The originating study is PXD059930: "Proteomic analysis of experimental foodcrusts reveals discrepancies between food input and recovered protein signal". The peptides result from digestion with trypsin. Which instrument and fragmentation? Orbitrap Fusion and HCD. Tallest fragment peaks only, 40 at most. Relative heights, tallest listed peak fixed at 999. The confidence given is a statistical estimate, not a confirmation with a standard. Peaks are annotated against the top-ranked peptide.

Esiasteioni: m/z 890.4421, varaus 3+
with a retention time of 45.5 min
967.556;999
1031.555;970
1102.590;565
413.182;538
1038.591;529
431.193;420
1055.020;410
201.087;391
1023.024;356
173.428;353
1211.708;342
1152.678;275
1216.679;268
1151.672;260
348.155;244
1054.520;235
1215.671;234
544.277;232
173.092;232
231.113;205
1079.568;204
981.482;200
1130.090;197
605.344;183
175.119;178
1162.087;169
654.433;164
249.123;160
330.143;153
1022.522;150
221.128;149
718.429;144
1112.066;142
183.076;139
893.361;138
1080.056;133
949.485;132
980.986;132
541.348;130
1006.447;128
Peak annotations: 175.119 (y(1)); 605.344 (y(5)); 718.429 (y(6)); 1031.555 (y(9)); 1102.590 (y(10)); 1215.671 (y(11)); 980.986 (y(18)++); 1054.520 (y(19)++); 201.087 (b(2)); 348.155 (b(3)); 541.348 (y(5)-CH4SO); 654.433 (y(6)-CH4SO); 967.556 (y(9)-CH4SO); 1038.591 (y(10)-CH4SO); 1151.672 (y(11)-CH4SO); 1022.522 (y(19)-CH4SO++); 183.076 (b(2)-H2O); 330.143 (b(3)-H2O); 431.193 (b(4)-H2O); 544.277 (b(5)-H2O); 173.092 (a(2)); 981.482 (y(18)++ 13C); 1023.024 (y(19)-CH4SO++ 13C); 1055.020 (y(19)++ 13C); 1152.678 (y(11)-CH4SO 13C); 1216.679 (y(11) 13C)
Proposed peptide: EAFTLFDTDNDGKIAPSELGILM(ox)R
Confidence in the match: fairly confident
Alternative assignments: none in contention
Mass error: -0.4 ppm | Bonds covered: 10 of 23 | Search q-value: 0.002 | Precursor neutral mass: 2668.304 Da | Residues the ladder does not order: E1-A2, T4-L5, D7-K13, P16-E18, G20-M23